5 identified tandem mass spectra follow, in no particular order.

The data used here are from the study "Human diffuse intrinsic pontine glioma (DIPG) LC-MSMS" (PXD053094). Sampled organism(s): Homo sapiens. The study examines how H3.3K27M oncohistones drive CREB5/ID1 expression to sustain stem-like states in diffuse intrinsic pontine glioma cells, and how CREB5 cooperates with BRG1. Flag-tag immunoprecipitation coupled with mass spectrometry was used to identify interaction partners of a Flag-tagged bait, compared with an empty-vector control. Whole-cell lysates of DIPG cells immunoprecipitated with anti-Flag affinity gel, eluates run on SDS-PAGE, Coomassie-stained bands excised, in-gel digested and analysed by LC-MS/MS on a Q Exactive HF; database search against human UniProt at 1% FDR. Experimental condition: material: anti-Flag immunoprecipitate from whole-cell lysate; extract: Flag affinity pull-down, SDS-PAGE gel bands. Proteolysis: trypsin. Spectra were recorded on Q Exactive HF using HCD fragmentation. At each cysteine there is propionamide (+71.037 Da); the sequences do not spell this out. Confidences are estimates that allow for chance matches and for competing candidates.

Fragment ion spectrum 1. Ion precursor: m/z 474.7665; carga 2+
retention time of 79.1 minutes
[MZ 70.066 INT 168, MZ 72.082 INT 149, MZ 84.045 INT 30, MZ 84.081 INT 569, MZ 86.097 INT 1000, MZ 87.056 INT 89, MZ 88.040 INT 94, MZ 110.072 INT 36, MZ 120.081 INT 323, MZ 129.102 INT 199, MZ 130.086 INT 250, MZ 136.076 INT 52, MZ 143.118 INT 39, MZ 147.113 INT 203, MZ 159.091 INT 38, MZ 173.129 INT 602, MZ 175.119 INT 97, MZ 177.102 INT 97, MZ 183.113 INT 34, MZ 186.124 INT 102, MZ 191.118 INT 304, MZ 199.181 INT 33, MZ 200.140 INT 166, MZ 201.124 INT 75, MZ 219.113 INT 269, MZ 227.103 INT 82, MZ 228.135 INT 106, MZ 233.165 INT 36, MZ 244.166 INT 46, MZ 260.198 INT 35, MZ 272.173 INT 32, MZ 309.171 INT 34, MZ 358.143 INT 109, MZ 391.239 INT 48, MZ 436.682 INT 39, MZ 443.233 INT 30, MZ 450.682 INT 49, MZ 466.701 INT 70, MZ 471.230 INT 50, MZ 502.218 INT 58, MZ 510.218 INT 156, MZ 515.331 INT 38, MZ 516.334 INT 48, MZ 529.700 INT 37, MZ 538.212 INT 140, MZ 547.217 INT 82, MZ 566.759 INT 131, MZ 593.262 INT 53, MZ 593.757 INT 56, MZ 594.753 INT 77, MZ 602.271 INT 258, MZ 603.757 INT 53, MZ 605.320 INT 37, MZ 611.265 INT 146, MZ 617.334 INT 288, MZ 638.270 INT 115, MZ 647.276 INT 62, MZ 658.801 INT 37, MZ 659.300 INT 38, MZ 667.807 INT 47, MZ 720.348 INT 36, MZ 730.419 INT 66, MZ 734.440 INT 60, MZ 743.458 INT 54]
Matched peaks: {"147.113": "y1 +K", "260.198": "y2 +L", "391.239": "y3 +M", "617.334": "y5 +PE", "309.171": "y5^2", "730.419": "y6 +I", "219.113": "b2 +AF", "129.102": "y1-H2O", "130.086": "y1-NH3", "191.118": "a2", "358.143": "int. PEM", "471.230": "int. IPEM", "70.066": "immonium P", "84.045": "immonium E-H2O", "84.081": "immonium K-NH3", "86.097": "immonium L/I", "120.081": "immonium F"}
Peptide: AFIPEMLK
Reliability: 0.98
Mods: none
Molecular formula: C45H73N9O11S
From protein: Nuclear respiratory factor 1 (NRF1, Q16656)

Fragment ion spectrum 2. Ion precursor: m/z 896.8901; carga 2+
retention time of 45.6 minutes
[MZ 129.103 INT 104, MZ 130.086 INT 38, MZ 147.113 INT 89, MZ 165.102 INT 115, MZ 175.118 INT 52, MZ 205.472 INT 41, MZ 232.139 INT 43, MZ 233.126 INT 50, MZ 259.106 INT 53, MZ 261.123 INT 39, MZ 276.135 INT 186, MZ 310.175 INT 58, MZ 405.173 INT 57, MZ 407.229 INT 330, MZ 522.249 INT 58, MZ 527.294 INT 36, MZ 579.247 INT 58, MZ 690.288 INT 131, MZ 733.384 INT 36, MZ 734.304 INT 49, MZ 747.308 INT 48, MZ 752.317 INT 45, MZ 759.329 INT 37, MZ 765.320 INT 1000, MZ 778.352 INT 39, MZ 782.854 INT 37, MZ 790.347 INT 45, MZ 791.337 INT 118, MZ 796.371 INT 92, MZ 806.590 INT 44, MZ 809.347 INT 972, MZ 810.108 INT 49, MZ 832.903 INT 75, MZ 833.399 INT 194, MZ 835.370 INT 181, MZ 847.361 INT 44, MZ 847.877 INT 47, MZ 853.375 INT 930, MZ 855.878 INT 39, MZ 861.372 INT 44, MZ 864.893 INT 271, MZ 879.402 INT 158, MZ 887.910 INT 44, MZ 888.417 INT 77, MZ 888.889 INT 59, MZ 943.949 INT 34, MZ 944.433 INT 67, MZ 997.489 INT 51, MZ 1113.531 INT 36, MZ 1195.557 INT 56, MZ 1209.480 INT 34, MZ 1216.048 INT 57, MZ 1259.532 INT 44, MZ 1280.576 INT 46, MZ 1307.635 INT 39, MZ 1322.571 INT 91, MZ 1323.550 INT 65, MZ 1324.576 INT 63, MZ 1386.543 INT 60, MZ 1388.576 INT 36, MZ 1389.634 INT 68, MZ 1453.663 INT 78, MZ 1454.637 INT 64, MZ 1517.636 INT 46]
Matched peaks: {"147.113": "y1 +K", "310.175": "y2 +Y", "407.229": "y3 +P", "522.249": "y4 +D", "997.489": "y8", "1259.532": "y10 +M[Oxidation]D", "1388.576": "y11 +E", "1517.636": "y12 +E", "759.329": "y12^2", "276.135": "b2 +FQ", "405.173": "b3 +E", "1386.543": "b11", "129.103": "y1-H2O", "130.086": "y1-NH3", "733.384": "y6-CH4SO", "1195.557": "y10-CH4SO", "259.106": "b2-NH3", "864.893": "p-CH4SO^2"}
Peptide: FQEEM[Oxidation]DTVM[Oxidation]KDPYK
Reliability: 0.90
Mods: oxidation on M5 and oxidation on M9
Molecular formula: C77H117N17O28S2
From protein: Nucleolar GTP-binding protein 2 (GNL2, Q13823)

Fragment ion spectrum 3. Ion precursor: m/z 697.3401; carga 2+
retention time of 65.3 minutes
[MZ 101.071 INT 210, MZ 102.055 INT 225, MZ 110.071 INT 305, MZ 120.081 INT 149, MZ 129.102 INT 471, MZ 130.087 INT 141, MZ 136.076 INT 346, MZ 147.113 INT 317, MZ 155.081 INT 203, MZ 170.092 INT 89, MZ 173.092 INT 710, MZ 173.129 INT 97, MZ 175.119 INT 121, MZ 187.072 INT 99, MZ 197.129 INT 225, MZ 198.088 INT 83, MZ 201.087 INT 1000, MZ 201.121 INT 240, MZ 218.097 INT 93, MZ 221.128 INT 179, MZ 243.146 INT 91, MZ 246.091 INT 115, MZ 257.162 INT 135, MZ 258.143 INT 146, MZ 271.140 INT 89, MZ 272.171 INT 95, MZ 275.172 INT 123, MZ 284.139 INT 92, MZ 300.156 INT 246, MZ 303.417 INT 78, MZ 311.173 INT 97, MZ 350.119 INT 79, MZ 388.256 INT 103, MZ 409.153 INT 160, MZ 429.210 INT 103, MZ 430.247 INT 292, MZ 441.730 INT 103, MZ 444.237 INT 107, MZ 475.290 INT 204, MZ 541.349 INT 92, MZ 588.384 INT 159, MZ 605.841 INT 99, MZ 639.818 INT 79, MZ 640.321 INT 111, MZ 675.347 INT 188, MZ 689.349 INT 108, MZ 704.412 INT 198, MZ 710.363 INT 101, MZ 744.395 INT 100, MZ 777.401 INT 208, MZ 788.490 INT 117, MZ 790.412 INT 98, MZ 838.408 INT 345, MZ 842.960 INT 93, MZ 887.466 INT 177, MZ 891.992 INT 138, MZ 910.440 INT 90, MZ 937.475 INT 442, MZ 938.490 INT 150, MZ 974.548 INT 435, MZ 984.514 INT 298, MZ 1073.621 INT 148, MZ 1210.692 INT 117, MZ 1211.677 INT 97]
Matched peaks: {"147.113": "y1 +K", "430.247": "y3 +PW", "675.347": "y6 +SGT", "838.408": "y7 +Y", "937.475": "y8 +V", "187.072": "b2 +AD", "129.102": "y1-H2O", "130.087": "y1-NH3", "136.076": "immonium Y"}
Peptide: ADGGGVVYSGTPWK
Reliability: 0.90
Mods: none
Molecular formula: C63H92N16O20
From protein: Terminal nucleotidyltransferase 4B (TENT4B, Q8NDF8)

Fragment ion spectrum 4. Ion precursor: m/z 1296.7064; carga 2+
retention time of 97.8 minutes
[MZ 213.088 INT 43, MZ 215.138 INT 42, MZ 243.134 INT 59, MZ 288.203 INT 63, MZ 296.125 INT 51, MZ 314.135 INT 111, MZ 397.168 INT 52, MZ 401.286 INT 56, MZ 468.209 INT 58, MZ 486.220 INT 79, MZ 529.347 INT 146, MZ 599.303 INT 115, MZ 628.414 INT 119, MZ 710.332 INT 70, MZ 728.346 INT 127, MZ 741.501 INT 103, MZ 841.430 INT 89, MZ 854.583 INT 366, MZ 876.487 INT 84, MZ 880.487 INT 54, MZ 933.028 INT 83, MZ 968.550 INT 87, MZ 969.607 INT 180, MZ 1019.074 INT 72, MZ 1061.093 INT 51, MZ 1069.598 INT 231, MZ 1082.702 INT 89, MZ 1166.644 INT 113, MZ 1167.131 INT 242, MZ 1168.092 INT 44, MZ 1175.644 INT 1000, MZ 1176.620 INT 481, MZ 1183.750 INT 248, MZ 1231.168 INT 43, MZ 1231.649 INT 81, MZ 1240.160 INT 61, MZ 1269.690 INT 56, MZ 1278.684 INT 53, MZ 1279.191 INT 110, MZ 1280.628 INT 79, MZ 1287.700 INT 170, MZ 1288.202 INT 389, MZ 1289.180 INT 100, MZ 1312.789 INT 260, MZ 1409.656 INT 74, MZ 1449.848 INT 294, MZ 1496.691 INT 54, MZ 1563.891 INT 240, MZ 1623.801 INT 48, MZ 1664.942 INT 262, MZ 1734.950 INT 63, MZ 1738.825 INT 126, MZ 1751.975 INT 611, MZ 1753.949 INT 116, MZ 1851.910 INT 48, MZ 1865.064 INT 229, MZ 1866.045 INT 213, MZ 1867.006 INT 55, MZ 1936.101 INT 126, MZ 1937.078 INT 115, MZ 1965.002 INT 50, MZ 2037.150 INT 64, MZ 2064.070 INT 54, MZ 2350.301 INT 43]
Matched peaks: {"288.203": "y2 +LR", "401.286": "y3 +I", "529.347": "y4 +Q", "628.414": "y5 +V", "741.501": "y6 +L", "854.583": "y7 +L", "969.607": "y8 +D", "1082.702": "y9 +I", "1183.750": "y10 +T", "1312.789": "y11 +E", "1449.848": "y12 +H", "1563.891": "y13 +N", "1664.942": "y14 +T", "1751.975": "y15 +S", "876.487": "y15^2", "1865.064": "y16 +L", "933.028": "y16^2", "1936.101": "y17 +A", "968.550": "y17^2", "2037.150": "y18 +T", "1019.074": "y18^2", "1069.598": "y19^2 +T", "2350.301": "y21 +PD", "1175.644": "y21^2", "1240.160": "y22^2 +E", "243.134": "b2 +IE", "728.346": "b7", "841.430": "b8 +L", "1280.628": "b12", "1409.656": "b13 +E", "1623.801": "b15 +TI", "1738.825": "b16 +D", "1851.910": "b17 +L", "1965.002": "b18 +L", "2064.070": "b19 +V", "1734.950": "y15-NH3", "1061.093": "y19-NH3^2", "1166.644": "y21-H2O^2", "1167.131": "y21-NH3^2", "1231.168": "y22-H2O^2", "1231.649": "y22-NH3^2", "710.332": "b7-H2O", "215.138": "a2", "1287.700": "p-H2O^2", "1288.202": "p-NH3^2", "213.088": "int. PD", "296.125": "int. PDT-H2O", "314.135": "int. PDT", "486.220": "int. PDTTA", "599.303": "int. PDTTAL"}
Peptide: IEPDTTALSTNHETIDLLVQILR
Reliability: 0.99
Mods: none
Molecular formula: C113H190N30O39
From protein: ATPase MORC2 (MORC2, Q9Y6X9)

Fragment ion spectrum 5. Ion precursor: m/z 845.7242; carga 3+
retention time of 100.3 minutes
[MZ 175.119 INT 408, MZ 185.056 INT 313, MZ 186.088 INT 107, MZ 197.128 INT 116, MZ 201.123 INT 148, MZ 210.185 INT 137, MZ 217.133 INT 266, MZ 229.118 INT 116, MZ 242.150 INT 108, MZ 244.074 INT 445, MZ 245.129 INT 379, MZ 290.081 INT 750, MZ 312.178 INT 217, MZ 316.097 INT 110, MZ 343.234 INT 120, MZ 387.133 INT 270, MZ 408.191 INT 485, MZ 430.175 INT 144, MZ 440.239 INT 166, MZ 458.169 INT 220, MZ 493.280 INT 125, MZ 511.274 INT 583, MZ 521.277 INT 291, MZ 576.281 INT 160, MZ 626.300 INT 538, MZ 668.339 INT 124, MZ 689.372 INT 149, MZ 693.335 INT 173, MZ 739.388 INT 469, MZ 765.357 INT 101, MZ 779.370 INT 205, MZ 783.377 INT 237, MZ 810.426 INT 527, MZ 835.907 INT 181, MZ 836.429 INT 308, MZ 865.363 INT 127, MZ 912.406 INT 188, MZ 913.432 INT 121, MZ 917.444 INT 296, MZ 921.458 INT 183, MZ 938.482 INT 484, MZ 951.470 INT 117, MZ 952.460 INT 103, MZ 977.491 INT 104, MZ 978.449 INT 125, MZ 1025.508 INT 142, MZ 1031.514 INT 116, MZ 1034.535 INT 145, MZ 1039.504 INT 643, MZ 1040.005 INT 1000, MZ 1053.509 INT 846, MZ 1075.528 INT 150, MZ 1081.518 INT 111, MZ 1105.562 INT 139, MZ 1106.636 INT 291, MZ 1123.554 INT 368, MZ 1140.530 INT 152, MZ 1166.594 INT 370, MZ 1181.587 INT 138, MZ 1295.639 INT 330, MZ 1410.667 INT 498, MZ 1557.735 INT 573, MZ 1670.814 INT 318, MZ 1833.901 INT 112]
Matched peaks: {"175.119": "y1 +R", "312.178": "y2 +H", "440.239": "y3 +Q", "511.274": "y4 +A", "626.300": "y5 +D", "739.388": "y6 +L", "810.426": "y7 +A", "938.482": "y8 +Q", "1053.509": "y9 +D", "1166.594": "y10 +I", "1295.639": "y11 +E", "1410.667": "y12 +D", "1557.735": "y13 +F", "779.370": "y13^2", "1670.814": "y14 +L", "835.907": "y14^2", "1833.901": "y15 +Y", "917.444": "y15^2", "1039.504": "y17^2 +PF", "1123.554": "y19^2 +PA", "290.081": "b2 +CD", "387.133": "b3 +P", "458.169": "b4 +A", "865.363": "b7 +PFY", "978.449": "b8 +L", "921.458": "y8-NH3", "430.175": "a4", "201.123": "int. ID-CO", "217.133": "int. PF-CO", "229.118": "int. ID", "245.129": "int. PF", "408.191": "int. PFY", "521.277": "int. PFYL", "576.281": "int. PAPFY", "689.372": "int. PAPFYL", "783.377": "int. PFYLFD", "1040.005": "y17^2 iso1"}
Peptide: CDPAPFYLFDEIDQALDAQHR
Reliability: 0.99
Mods: only the fixed ones
Molecular formula: C113H163N29O36S
From protein: Structural maintenance of chromosomes protein 3 (SMC3, Q9UQE7)